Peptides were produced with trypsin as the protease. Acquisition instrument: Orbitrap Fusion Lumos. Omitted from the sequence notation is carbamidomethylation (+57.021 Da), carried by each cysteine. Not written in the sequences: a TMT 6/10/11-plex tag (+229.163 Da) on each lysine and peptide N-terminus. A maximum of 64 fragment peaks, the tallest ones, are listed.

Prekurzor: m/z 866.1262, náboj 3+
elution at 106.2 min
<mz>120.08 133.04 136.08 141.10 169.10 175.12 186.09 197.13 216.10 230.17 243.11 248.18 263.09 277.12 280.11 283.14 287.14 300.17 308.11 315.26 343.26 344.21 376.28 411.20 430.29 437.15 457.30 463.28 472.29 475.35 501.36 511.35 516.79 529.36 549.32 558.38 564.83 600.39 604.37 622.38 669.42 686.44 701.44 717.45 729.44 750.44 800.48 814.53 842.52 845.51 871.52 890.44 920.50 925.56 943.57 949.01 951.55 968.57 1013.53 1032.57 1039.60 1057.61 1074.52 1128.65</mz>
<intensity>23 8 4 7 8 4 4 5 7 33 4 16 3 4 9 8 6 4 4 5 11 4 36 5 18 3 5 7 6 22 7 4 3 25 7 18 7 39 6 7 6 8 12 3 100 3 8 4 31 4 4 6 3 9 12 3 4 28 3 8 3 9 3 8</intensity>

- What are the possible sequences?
  LSVAEITNACFEPANQM[Oxidation]VK, 99%

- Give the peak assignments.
  * 120.08 = imm F
* 133.04 = imm C(cam)
* 141.10 = internal-PA-CO
* 169.10 = internal-PA
* 186.09 = internal-NA
* 216.10 = internal-TN
* 230.17 = tag ion
* 243.11 = internal-NQ
* 277.12 = internal-FE
* 280.11 = internal-CF-CO
* 283.14 = internal-PAN
* 287.14 = internal-TNA
* 308.11 = internal-CF
* 315.26 = a1
* 343.26 = b1
* 376.28 = y1
* 411.20 = internal-PANQ
* 430.29 = b2
* 437.15 = internal-CFE
* 475.35 = y2
* 501.36 = a3
* 511.35 = b3-H2O
* 516.79 = y7^2
* 529.36 = b3
* 558.38 = y3-CH4SO
* 600.39 = b4
* 604.37 = y3-H2O
* 622.38 = y3
* 686.44 = y4-CH4SO
* 701.44 = a5
* 729.44 = b5
* 750.44 = y4
* 800.48 = y5-CH4SO
* 814.53 = a6
* 842.52 = b6
* 871.52 = y6-CH4SO
* 925.56 = b7-H2O
* 943.57 = b7
* 968.57 = y7-CH4SO
* 1032.57 = y7
* 1039.60 = b8-H2O
* 1057.61 = b8
* 1128.65 = b9